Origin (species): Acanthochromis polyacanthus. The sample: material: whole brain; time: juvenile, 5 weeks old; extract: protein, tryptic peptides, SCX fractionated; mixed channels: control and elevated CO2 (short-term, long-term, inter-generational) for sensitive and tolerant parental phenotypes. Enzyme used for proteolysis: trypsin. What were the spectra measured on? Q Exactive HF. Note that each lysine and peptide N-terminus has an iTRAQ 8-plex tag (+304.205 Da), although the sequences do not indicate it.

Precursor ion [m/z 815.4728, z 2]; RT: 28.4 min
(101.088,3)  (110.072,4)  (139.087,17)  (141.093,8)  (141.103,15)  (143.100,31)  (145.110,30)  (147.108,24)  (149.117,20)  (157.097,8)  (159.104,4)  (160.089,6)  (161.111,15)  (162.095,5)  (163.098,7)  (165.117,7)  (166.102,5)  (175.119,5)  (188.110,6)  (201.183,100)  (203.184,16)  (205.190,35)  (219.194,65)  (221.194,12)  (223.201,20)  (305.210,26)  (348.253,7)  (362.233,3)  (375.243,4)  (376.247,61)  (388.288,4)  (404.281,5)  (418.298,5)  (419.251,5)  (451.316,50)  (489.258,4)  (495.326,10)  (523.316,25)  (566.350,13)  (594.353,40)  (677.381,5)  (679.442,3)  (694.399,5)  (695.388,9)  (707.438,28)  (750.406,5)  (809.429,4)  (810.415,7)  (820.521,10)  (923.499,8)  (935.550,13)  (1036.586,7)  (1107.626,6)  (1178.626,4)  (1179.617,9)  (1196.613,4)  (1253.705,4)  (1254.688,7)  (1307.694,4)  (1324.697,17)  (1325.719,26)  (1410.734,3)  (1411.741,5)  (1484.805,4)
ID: AFAIIDQ(+0.98)DK (0.99)
Mods: deamidation on Q7
Chemical formula: C60[13C]14H120N16[15N]2O22
Bond coverage: 8 of 8
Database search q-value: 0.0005
Protein: Parvalbumin (A0A3Q1G135)
Organism: Acanthochromis polyacanthus
Order not shown by the fragments: none
Fragment ions: [(451.32, "y1"), (566.35, "y2"), (695.39, "y3"), (810.42, "y4"), (923.50, "y5"), (1036.59, "y6"), (1107.63, "y7"), (1254.69, "y8"), (376.25, "b1"), (523.32, "b2"), (594.35, "b3"), (707.44, "b4"), (820.52, "b5"), (935.55, "b6"), (1179.62, "b8"), (677.38, "y3-18"), (348.25, "a1"), (495.33, "a2"), (679.44, "a4"), (305.21, "tag ion")]